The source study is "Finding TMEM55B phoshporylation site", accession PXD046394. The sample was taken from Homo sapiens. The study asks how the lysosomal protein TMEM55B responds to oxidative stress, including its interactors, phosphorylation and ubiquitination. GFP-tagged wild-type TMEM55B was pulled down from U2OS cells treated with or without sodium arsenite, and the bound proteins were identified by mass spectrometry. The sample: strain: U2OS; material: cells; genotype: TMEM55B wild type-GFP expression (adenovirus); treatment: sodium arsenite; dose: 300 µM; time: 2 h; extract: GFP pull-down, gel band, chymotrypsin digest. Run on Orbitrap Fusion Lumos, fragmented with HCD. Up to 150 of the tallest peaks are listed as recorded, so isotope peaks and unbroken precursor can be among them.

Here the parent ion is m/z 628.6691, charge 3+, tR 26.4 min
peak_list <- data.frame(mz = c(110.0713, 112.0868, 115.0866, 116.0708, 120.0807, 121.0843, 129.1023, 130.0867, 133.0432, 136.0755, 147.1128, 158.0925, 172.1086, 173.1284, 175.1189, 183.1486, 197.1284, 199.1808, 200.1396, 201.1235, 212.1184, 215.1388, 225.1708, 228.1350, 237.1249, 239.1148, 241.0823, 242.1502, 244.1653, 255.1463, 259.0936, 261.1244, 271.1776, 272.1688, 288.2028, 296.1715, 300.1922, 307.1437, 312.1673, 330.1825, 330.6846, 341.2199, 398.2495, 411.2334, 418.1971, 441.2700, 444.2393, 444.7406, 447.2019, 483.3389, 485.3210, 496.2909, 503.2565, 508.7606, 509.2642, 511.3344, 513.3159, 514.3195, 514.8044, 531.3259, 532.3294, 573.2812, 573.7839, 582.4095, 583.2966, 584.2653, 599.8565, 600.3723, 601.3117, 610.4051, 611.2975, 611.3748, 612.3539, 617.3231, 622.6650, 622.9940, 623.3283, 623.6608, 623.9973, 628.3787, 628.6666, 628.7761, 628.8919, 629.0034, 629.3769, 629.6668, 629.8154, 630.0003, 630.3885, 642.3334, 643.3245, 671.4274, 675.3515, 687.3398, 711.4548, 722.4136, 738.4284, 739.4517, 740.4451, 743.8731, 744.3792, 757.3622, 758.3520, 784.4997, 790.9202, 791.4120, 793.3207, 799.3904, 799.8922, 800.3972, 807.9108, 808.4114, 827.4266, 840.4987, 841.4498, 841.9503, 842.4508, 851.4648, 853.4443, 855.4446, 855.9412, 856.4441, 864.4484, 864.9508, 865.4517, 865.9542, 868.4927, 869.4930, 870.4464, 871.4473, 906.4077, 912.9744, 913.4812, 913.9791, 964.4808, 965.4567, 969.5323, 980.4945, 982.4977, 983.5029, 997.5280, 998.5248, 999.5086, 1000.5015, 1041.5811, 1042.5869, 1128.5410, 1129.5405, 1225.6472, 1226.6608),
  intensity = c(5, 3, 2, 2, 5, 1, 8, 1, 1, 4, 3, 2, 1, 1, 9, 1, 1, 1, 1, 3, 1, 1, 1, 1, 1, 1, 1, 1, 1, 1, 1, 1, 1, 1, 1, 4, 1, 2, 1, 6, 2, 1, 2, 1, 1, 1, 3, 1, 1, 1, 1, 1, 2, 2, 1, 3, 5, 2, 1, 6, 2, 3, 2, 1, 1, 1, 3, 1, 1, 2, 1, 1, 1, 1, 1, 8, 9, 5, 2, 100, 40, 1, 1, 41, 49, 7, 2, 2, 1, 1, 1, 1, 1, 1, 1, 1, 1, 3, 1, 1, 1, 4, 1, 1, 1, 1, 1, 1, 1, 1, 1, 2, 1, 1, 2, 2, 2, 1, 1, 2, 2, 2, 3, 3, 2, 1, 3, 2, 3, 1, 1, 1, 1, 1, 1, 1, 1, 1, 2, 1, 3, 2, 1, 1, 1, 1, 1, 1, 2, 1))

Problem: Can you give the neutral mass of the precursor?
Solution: Neutral mass: 1882.985 Da; formula: (m/z − 1.00728) × 3.

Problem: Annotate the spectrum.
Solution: 175.1189 [y1+]; 503.2565 [y4+]; 330.1825 [y5++]; 444.2393 [y7++]; 508.7606 [y8++]; 573.2812 [y9++]; 687.3398 [y11++]; 743.8731 [y12++]; 807.9108 [y13++]; 864.4484 [y14++]; 398.2495 [b3+]; 511.3344 [b4+]; 610.4051 [b5+]; 739.4517 [b6+]; 868.4927 [b7+]; 997.5280 [b8+]; 1225.6472 [b10+]; 790.9202 [b13++]; 855.4446 [b14++]; 158.0925 [y1-NH3+]; 642.3334 [y5-NH3+]; 757.3622 [y6-NH3+]; 870.4464 [y7-NH3+]; 1128.5410 [y9-NH3+]; 799.3904 [y13-NH3++]; 855.9412 [y14-NH3++]; 722.4136 [b6-NH3+]; 851.4648 [b7-NH3+]; 980.4945 [b8-NH3+]; 483.3389 [a4+]; 582.4095 [a5+]; 711.4548 [a6+]; 840.4987 [a7+]; 969.5323 [a8+]; 622.6650 [precursor-H2O+++]; 622.9940 [precursor-NH3+++]; 628.6666 [precursor+++]; 341.2199 [internal-QLV]; 112.0868 [imm(R-NH3)]; 330.6846 [y5++ M+1]; 444.7406 [y7++ M+1]; 509.2642 [y8++ M+1]; 573.7839 [y9++ M+1]; 623.3283 [precursor-NH3+++ M+1]; 623.6608 [precursor-NH3+++ M+2]; 623.9973 [precursor-NH3+++ M+3]; 629.0034 [precursor+++ M+1]; 744.3792 [y12++ M+1]; 799.8922 [y13-NH3++ M+1]; 800.3972 [y13-NH3++ M+2]; 808.4114 [y13++ M+1]; 856.4441 [y14-NH3++ M+1]; 864.9508 [y14++ M+1]; 865.4517 [y14++ M+2]; 865.9542 [y14++ M+3]; 869.4930 [b7+ M+1]; 871.4473 [y7-NH3+ M+1]; 998.5248 [b8+ M+1]; 1129.5405 [y9-NH3+ M+1]; 1226.6608 [b10+ M+1]

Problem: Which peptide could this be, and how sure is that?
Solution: RIQLVEEELDRAQER
How sure: almost certain

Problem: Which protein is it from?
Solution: Tropomyosin beta chain (TPM2, P07951), residues 91 to 105 (other genes whose proteins hold it: 3).

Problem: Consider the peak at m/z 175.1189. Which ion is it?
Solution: The peak at m/z 175.1189 is assigned to y1+, which represents the last residue (R), charge 1+.